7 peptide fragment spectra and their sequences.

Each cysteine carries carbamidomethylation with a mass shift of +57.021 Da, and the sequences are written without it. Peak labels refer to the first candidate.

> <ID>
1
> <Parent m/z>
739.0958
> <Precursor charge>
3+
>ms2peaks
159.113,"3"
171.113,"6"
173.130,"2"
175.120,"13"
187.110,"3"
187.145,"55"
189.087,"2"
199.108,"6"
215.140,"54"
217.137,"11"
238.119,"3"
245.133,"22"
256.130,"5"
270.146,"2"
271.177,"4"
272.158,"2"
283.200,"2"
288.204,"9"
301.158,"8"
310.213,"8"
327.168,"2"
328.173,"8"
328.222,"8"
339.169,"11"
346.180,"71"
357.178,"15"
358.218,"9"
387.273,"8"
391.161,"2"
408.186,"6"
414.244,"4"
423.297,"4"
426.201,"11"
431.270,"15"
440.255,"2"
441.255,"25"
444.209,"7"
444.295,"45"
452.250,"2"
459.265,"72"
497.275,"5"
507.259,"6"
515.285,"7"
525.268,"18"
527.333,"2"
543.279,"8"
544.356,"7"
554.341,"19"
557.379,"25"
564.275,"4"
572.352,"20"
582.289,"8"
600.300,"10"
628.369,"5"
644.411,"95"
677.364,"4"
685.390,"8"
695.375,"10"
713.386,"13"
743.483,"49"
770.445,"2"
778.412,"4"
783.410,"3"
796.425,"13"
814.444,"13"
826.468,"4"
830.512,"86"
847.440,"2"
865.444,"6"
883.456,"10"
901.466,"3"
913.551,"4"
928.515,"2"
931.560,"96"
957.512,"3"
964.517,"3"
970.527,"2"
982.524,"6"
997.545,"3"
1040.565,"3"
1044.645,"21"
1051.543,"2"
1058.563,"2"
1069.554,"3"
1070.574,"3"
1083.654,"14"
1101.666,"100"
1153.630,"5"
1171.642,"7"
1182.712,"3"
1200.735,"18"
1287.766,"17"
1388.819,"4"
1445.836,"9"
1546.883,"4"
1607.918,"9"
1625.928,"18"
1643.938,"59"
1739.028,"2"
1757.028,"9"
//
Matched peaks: 175.120 y1 +R, 288.204 y2 +I, 387.273 y3 +V, 444.295 y4 +G, 557.379 y5 +L, 644.411 y6 +S, 743.483 y7 +V, 830.512 y8 +S, 931.560 y9 +T, 1044.645 y10 +L, 1101.666 y11 +G, 1200.735 y12 +V, 1287.766 y13 +S, 1388.819 y14 +T, 1445.836 y15 +G, 1546.883 y16 +T, 1643.938 y17 +P, 1757.028 y18 +I, 215.140 b2 +TI, 346.180 b3 +M, 459.265 b4 +L, 572.352 b5 +I, 770.445 b7 +PT, 928.515 b9 +GT, 1171.642 b12 +SVG, 271.177 y2-NH3, 913.551 y9-H2O, 1083.654 y11-H2O, 1625.928 y17-H2O, 328.173 b3-H2O, 441.255 b4-H2O, 554.341 b5-H2O, 997.545 b10-H2O, 1153.630 b12-H2O, 187.145 a2, 431.270 a4, 544.356 a5, 159.113 SV-CO internal, 171.113 GL internal, 187.110 SV internal, 189.087 TS internal, 199.108 PT internal, 217.137 IM-CO internal, 238.119 PTG-H2O internal, 245.133 IM internal, 256.130 PTG internal, 357.178 PTGT internal, 358.218 IML internal, 444.209 PTGTS internal, 543.279 PTGTSV internal
Candidate: TIMLIPTGTSVGLTSVSLGVIR, probability 99%
Chemical formula: C98H175N25O30S | Residues the ladder does not order: T1-I2

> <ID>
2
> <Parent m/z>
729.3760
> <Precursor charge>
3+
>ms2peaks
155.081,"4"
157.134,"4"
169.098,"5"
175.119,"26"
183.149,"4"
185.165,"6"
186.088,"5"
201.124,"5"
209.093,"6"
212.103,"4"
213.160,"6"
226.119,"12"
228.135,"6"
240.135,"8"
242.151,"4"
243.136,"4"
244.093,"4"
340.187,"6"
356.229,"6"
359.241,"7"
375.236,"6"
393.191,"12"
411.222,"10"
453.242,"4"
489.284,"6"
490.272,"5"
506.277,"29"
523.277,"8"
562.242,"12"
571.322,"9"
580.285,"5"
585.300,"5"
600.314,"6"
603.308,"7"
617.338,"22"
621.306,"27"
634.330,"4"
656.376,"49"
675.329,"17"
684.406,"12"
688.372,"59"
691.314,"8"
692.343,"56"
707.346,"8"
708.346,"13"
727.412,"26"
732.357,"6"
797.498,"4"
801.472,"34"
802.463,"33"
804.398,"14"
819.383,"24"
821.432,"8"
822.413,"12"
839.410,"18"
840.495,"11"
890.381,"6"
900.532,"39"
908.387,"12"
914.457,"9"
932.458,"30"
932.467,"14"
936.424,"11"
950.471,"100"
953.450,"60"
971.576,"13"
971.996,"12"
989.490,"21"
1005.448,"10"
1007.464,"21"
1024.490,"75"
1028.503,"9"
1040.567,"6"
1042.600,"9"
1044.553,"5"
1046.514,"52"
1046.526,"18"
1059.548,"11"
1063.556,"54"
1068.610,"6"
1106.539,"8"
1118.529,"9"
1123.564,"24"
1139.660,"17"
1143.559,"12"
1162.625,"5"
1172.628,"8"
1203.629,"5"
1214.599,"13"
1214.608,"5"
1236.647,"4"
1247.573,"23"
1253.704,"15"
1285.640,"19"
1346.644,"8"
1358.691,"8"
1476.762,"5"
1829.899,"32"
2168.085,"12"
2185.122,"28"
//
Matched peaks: 175.119 y1 +R, 393.191 y3 +SM, 506.277 y4 +I, 621.306 y5 +D, 692.343 y6 +A, 839.410 y7 +F, 953.450 y8 +N, 1024.490 y9 +A, 1123.564 y10 +V, 1236.647 y11 +L, 228.135 b2 +QV, 580.285 b5 +QHS, 708.346 b6 +Q, 821.432 b7 +L, 411.222 b7²⁺, 950.471 b8 +E, 1063.556 b9 +L, 1162.625 b10 +V, 617.338 b11²⁺ +A, 936.424 y8-NH3, 1007.464 y9-NH3, 1106.539 y10-NH3, 691.314 b6-NH3, 804.398 b7-NH3, 932.458 b8-H2O, 1046.526 b9-NH3, 523.277 b9-H2O²⁺, 1476.762 b13-H2O, 932.467 b17-NH3²⁺, 185.165 LV-CO internal, 186.088 AN internal, 201.124 IS internal, 213.160 LV internal, 242.151 QL internal, 243.136 LE internal
Candidate: QVQHSQLELVANFADISMR, probability 90%
Chemical formula: C94H152N28O30S | From protein: Flagellar motor switch protein FliM (fliM, A0ABD0BYG2) | Taxon: Enterobacter cloacae | Residues the ladder does not order: Q1-V2, Q3-S5, S17-M18

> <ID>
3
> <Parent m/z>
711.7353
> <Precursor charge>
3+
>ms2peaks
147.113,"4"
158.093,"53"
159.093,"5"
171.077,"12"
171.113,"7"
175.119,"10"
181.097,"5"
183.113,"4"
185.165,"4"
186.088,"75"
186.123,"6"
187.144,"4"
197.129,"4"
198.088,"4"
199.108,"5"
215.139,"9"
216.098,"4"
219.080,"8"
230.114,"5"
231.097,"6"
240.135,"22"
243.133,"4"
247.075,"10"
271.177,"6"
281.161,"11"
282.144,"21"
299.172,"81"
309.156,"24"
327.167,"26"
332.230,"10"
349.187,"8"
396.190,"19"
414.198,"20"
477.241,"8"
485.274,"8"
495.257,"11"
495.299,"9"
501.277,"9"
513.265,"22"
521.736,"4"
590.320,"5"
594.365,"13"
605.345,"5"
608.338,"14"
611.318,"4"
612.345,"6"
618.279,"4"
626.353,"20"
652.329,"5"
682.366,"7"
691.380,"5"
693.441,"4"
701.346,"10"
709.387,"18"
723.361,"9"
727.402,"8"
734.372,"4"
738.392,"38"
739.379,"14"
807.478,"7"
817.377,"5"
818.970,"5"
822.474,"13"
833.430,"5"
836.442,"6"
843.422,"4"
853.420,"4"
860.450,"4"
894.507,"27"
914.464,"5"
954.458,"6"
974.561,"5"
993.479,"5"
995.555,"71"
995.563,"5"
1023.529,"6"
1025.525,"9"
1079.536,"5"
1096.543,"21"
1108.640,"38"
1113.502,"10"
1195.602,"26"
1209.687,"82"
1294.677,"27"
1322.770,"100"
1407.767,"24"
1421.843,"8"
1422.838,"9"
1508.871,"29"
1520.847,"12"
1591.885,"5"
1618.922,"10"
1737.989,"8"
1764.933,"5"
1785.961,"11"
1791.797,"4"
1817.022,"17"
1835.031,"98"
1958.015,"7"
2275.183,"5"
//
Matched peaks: 147.113 y1 +K, 332.230 y3 +GK, 495.299 y4 +Y, 594.365 y5 +V, 807.478 y7 +NV, 894.507 y8 +S, 995.555 y9 +T, 1108.640 y10 +I, 1209.687 y11 +T, 605.345 y11²⁺, 1322.770 y12 +L, 1421.843 y13 +V, 1508.871 y14 +S, 818.970 y15²⁺ +Q, 1737.989 y16 +T, 1835.031 y17 +P, 612.345 y17³⁺, 974.561 y18²⁺ +I, 186.088 b2 +NA, 299.172 b3 +I, 1618.922 y15-H2O, 1817.022 y17-H2O, 281.161 b3-H2O, 282.144 b3-NH3, 158.093 a2, 271.177 a3, 171.113 PT-CO internal, 181.097 PT-H2O internal, 186.123 GK internal, 187.144 LT-CO internal, 197.129 LT-H2O internal, 198.088 QS-H2O internal, 199.108 PT internal, 215.139 LT internal, 216.098 QS internal, 230.114 TQ internal, 309.156 PTQ-H2O internal, 327.167 PTQ internal, 349.187 YGK internal, 414.198 PTQS internal, 513.265 PTQSV internal, 626.353 PTQSVL internal, 1422.838 y13 isotope
Candidate: NAIPTQSVLTITSNVVYGKK, probability 99%
Chemical formula: C95H161N25O30 | Residues the ladder does not order: N1-A2, N14-V15, G18-K19

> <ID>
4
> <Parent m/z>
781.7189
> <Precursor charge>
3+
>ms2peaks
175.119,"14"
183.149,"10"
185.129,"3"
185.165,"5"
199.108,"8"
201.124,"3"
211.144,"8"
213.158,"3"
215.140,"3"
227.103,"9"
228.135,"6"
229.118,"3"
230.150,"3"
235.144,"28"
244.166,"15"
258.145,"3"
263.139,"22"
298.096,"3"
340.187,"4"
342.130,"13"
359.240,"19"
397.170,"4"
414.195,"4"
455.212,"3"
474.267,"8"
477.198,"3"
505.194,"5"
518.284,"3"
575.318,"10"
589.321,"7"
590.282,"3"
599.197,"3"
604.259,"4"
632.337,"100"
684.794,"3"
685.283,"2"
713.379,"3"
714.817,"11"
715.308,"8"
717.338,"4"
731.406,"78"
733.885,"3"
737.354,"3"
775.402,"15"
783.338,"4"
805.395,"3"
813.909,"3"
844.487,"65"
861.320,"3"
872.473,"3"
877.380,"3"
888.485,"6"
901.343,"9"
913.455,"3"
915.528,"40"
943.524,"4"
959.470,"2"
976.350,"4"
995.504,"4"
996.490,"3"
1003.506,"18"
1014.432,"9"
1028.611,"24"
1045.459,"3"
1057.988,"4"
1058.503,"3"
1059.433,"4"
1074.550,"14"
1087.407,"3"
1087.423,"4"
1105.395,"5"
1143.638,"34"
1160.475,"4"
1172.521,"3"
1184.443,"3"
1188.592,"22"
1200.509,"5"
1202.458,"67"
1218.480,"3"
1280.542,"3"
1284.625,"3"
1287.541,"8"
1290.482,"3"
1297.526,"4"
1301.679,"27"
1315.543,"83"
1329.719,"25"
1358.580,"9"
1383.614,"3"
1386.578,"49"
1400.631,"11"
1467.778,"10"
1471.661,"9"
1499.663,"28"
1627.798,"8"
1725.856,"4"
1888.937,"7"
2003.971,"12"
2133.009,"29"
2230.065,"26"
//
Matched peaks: 175.119 y1 +R, 359.240 y3 +AL, 474.267 y4 +D, 575.318 y5 +T, 632.337 y6 +G, 731.406 y7 +V, 844.487 y8 +L, 915.528 y9 +A, 1028.611 y10 +L, 1143.638 y11 +D, 1329.719 y12 +W, 733.885 y13²⁺ +H, 813.909 y14²⁺ +C, 1888.937 y16 +YV, 2003.971 y17 +D, 2133.009 y18 +E, 2230.065 y19 +P, 211.144 b2 +LP, 340.187 b3 +E, 455.212 b4 +D, 877.380 b7 +YVC, 1014.432 b8 +H, 1200.509 b9 +W, 1315.543 b10 +D, 714.817 b11²⁺ +L, 1499.663 b12 +A, 805.395 y14-NH3²⁺, 1058.503 y18-NH3²⁺, 1297.526 b10-H2O, 183.149 a2, 1172.521 a9, 1287.541 a10, 1471.661 a12, 185.129 LA internal, 185.165 LV-CO internal, 199.108 PE-CO internal, 201.124 DL-CO internal, 213.158 LV internal, 227.103 PE internal, 229.118 DL internal, 235.144 YV-CO internal, 258.145 VGT internal, 263.139 YV internal, 298.096 CH internal, 342.130 PED internal, 505.194 PEDY internal, 604.259 PEDYV internal
Candidate: LPEDYVCHWDLALVGTDALR, probability 99%
Chemical formula: C105H159N27O32S | Residues the ladder does not order: Y5-V6, A18-L19

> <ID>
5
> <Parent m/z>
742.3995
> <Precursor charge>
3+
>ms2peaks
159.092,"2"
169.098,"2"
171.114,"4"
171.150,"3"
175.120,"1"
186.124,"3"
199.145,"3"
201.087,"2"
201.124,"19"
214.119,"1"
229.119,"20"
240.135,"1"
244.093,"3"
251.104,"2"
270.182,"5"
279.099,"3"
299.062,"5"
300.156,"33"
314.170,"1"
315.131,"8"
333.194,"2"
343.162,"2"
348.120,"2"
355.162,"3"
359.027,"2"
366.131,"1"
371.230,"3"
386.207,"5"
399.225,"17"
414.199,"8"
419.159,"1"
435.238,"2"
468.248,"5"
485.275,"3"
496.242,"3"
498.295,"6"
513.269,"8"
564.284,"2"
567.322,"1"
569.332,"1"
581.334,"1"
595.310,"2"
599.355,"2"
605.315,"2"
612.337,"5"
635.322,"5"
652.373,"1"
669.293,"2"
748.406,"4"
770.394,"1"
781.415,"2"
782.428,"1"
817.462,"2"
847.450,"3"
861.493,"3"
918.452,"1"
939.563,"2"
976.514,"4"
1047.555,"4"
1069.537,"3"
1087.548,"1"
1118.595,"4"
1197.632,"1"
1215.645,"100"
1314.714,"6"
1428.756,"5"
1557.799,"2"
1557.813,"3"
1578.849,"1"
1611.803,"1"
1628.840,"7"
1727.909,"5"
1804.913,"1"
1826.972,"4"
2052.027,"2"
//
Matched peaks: 435.238 y3 +CKK, 564.284 y4 +E, 635.322 y5 +A, 748.406 y6 +L, 861.493 y7 +I, 976.514 y8 +D, 1047.555 y9 +A, 1118.595 y10 +A, 1215.645 y11 +P, 1314.714 y12 +V, 1428.756 y13 +N, 1557.799 y14 +E, 1628.840 y15 +A, 1727.909 y16 +V, 1826.972 y17 +V, 229.119 b2 +DI, 300.156 b3 +A, 399.225 b4 +V, 498.295 b5 +V, 1197.632 y11-H2O, 770.394 y14-H2O²⁺, 1611.803 y15-NH3, 201.124 a2, 371.230 a4, 169.098 PA internal, 171.114 AV internal, 171.150 VV-CO internal, 186.124 NV-CO internal, 199.145 VV internal, 201.087 AE internal, 214.119 NV internal, 240.135 PAA internal, 244.093 EN internal, 270.182 AVV internal, 314.170 LAE internal, 315.131 AEN internal, 343.162 ENV internal, 355.162 PAAD internal, 414.199 VAEN internal, 468.248 PAADI internal, 581.334 PAADIL internal
Candidate: DIAVVVAENVPAADILAECKK, probability 99%
Chemical formula: C97H165N25O32S | Residues the ladder does not order: D1-I2, C19-K21

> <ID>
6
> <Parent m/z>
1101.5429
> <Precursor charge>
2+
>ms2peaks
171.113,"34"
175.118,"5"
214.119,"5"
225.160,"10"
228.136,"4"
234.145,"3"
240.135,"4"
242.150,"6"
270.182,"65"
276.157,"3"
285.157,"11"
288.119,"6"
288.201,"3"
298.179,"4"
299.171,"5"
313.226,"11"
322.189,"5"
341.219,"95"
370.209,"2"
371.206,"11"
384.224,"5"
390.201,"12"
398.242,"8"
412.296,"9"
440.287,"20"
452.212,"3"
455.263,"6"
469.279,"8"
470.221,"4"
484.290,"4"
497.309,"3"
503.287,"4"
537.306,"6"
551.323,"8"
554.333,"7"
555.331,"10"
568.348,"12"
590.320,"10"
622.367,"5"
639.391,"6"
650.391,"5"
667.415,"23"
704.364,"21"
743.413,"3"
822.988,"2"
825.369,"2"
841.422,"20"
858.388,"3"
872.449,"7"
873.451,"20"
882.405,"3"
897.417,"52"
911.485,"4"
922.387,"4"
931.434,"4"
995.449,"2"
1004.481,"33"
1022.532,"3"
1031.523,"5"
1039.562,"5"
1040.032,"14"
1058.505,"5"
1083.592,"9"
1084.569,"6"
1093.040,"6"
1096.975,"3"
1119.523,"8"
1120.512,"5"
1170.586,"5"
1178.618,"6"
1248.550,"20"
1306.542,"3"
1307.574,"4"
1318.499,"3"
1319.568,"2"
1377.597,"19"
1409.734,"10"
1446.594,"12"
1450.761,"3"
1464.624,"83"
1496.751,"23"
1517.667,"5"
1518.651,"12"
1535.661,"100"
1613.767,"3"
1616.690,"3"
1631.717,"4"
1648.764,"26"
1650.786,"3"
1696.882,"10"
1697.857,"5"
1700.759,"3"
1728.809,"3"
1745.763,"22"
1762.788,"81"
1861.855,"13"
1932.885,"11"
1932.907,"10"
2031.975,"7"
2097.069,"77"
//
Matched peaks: 276.157 y2 +EK, 390.201 y3 +N, 503.287 y4 +L, 590.320 y5 +S, 704.364 y6 +N, 841.422 y7 +H, 1004.481 y8 +Y, 1119.523 y9 +D, 1248.550 y10 +E, 1377.597 y11 +E, 1464.624 y12 +S, 1535.661 y13 +A, 1648.764 y14 +L, 1762.788 y15 +N, 1861.855 y16 +V, 931.434 y16²⁺, 1932.885 y17 +A, 2031.975 y18 +V, 171.113 b2 +AV, 270.182 b3 +V, 341.219 b4 +A, 440.287 b5 +V, 554.333 b6 +N, 667.415 b7 +L, 1446.594 y12-H2O, 1517.667 y13-H2O, 1518.651 y13-NH3, 1631.717 y14-NH3, 1745.763 y15-NH3, 537.306 b6-NH3, 650.391 b7-NH3, 313.226 a4, 412.296 a5, 1093.040 precursor-NH3²⁺, 214.119 VN internal, 228.136 NL internal, 285.157 AVN internal, 288.119 ASE internal, 299.171 NLA internal, 384.224 VAVN internal, 398.242 AVNL internal
Candidate: AVVAVNLASEEDYHNSLNEK, probability 90%
Chemical formula: C94H148N26O35 | Residues the ladder does not order: A1-V2, E19-K20

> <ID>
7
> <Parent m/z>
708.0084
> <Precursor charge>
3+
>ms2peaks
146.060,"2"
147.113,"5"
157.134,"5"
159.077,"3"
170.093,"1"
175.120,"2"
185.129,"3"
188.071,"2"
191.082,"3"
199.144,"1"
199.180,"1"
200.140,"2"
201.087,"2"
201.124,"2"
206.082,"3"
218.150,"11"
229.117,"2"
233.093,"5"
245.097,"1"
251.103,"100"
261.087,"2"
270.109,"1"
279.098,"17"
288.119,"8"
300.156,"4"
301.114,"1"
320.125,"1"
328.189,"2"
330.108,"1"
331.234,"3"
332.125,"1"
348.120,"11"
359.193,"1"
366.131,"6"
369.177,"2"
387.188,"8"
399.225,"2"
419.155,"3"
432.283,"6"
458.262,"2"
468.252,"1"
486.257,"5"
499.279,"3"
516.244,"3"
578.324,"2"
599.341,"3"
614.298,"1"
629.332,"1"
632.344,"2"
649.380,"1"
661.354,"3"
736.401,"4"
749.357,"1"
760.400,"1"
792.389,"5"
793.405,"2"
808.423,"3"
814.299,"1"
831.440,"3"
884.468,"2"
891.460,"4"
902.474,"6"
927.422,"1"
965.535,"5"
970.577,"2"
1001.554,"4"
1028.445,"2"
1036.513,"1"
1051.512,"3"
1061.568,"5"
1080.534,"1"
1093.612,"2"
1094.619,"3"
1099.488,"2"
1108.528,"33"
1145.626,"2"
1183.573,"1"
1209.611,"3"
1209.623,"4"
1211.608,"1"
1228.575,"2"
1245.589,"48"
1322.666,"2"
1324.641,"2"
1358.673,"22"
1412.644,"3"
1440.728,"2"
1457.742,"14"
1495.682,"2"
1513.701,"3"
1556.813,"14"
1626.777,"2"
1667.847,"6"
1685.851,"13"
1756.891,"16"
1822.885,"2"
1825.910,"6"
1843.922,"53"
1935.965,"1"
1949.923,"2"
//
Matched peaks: 147.113 y1 +K, 218.150 y2 +A, 331.234 y3 +I, 432.283 y4 +T, 661.354 y6 +ND, 808.423 y7 +F, 1051.512 y9 +EN, 1108.528 y10 +G, 1245.589 y11 +H, 1358.673 y12 +L, 1457.742 y13 +V, 1556.813 y14 +V, 1685.851 y15 +E, 1756.891 y16 +A, 1843.922 y17 +S, 279.098 b2 +DY, 366.131 b3 +S, 200.140 y2-H2O, 201.124 y2-NH3, 614.298 y11-H2O²⁺, 1440.728 y13-NH3, 1667.847 y15-H2O, 1825.910 y17-H2O, 261.087 b2-H2O, 348.120 b3-H2O, 419.155 b4-H2O, 251.103 a2, 157.134 IA-CO internal, 159.077 SA internal, 185.129 IA internal, 199.144 VV internal, 201.087 AE internal, 229.117 EV internal, 270.109 SAE-H2O internal, 288.119 SAE internal, 300.156 AEV internal, 301.114 GEN internal, 328.189 EVV internal, 387.188 SAEV internal, 399.225 AEVV internal
Candidate: DYSAEVVLHGENFNDTIAK, probability 99%
Chemical formula: C93H140N24O33 | Residues the ladder does not order: D1-Y2, E11-N12, N14-D15

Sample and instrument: Origin (species): Enterobacter cloacae. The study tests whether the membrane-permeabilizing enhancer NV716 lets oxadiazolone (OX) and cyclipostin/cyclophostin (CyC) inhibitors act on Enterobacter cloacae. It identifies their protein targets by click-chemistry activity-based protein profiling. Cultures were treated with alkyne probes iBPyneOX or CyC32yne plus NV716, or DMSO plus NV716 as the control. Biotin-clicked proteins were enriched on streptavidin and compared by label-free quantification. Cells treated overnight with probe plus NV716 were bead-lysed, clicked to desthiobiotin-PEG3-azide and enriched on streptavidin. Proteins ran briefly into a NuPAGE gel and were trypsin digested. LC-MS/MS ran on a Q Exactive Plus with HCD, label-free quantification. Protein cleavage by trypsin. Spectra from Q Exactive Plus. Processing: isotope clusters collapsed and converted to charge 1; other peaks left as measured.